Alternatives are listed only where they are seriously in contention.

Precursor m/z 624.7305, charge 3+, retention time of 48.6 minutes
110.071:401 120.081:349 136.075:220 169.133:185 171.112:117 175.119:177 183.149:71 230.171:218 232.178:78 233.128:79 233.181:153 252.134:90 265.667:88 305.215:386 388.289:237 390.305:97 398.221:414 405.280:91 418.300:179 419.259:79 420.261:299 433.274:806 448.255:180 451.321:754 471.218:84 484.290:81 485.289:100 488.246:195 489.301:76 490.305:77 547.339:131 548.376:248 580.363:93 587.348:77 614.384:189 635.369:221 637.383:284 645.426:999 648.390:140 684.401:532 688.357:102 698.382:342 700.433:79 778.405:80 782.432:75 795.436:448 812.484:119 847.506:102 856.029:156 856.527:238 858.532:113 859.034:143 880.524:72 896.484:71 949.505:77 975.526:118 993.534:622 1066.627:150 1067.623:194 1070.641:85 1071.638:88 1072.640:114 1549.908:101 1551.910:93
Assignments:
120.081 F immonium
305.215 cleaved tag
390.305 a(1)
418.300 b(1)
451.321 y(1)
547.339 b(2)
548.376 y(2)
614.384 b(5)²⁺
645.426 y(3)
648.390 b(3)
ID: [+304.2071]-LETFK[+304.2071]PPK[+304.2071]
Confidence: 99%
Modified residues: a TMTpro tag on the N-terminus, a TMTpro tag on K5 and a TMTpro tag on K8
Monoisotopic mass: 1871.1702 Da
Mass error: -0.3 ppm
Matched intensity: 27%
Backbone bonds with an ion: 6 of 7
Protein match: U3 small nucleolar RNA-associated protein 25 homolog (UTP25, Q68CQ4)
Residues: 233-240
Observed mass: 1871.170 Da
Stretches of unproven order: F4-K5

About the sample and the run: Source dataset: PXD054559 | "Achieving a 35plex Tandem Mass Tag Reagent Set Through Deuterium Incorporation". Source organism: Homo sapiens. Experimental condition: material: cells. The protease used was trypsin. For these spectra the fragmentation method was HCD.